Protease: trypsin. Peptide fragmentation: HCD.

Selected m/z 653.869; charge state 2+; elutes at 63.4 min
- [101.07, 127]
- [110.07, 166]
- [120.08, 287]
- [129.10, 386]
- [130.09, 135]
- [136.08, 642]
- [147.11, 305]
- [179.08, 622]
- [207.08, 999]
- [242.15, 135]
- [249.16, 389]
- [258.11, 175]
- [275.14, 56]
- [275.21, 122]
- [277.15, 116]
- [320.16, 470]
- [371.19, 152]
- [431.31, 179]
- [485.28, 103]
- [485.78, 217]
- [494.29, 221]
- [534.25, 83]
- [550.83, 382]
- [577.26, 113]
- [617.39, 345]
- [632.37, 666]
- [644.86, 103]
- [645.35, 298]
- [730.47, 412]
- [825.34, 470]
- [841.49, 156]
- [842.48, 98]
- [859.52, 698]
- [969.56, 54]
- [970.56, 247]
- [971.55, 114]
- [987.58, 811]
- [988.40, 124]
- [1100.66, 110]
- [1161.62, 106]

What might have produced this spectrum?
(+43.01)-YIQELWRKK
Assignment confidence: confident

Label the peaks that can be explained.
207.08 b1+ | 987.58 y7+ | 859.52 y6+ | 136.08 imm. Y | 179.08 a1+ | 320.16 b2+ | 730.47 y5+ | 129.10 y1-H2O+ | 550.83 y8++ | 617.39 y4+ | 147.11 y1+ | 645.35 prec-NH3++ | 970.56 y7-NH3+ | 494.29 y7++ | 485.78 y7-NH3++ | 431.31 y3+ | 258.11 internal-QE | 371.19 internal-IQE | 130.09 y1-NH3+ | 242.15 internal-IQ | 101.07 imm. Q | 275.21 y2+ | 577.26 b4+ | 1100.66 y8+ | 485.28 y7-H2O++ | 644.86 prec-H2O++ | 969.56 y7-H2O+

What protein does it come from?
Large ribosomal subunit protein eL15 (RPL15, P61313), residues 6 to 14.